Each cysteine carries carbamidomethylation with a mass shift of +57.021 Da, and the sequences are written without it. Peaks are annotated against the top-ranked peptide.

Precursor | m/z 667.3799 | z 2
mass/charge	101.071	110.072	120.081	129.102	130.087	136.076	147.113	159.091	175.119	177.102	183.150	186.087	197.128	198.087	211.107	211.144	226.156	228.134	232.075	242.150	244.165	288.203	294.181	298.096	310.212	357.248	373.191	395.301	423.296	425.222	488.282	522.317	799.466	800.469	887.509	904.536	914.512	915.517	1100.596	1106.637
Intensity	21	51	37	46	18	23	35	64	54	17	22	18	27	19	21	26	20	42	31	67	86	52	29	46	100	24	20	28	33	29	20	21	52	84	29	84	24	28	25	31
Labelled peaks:
175.119  y1
288.203  y2
522.317  y4
904.536  y8
1106.637  y10
228.134  b2
887.509  y8-17
211.107  b2-17
101.071  imm(Q)
110.072  imm(H)
Hits:
1. VQTTPLATPHLR (prob. 90%)
Modifications: none
Mass error: -4.6 ppm
Share of listed intensity explained: 27%
Bonds covered: 5 of 11
Protein: Uncharacterized protein (NCU07192, Q1K5V2)
Protein's organism: Neurospora crassa
Observed mass: 1332.745 Da
Residues whose order the peaks leave open: V1-Q2, P5-T8, P9-H10

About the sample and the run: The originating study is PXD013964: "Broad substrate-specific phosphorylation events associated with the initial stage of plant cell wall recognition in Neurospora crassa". The specimen is from Neurospora crassa. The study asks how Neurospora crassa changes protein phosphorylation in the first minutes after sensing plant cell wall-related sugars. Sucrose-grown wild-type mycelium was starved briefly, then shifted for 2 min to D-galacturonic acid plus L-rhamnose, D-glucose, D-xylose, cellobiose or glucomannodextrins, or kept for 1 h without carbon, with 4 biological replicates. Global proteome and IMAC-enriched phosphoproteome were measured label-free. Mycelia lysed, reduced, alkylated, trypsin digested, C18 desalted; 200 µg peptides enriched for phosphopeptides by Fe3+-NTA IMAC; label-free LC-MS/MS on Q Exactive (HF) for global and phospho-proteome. Experimental condition: strain: FGSC 2489; genotype: wild type; medium: Vogel's salts, pre-grown on 2% sucrose; treatment: glucomannodextrins; dose: 2 mM; time: 2 minute. Proteins were digested with trypsin.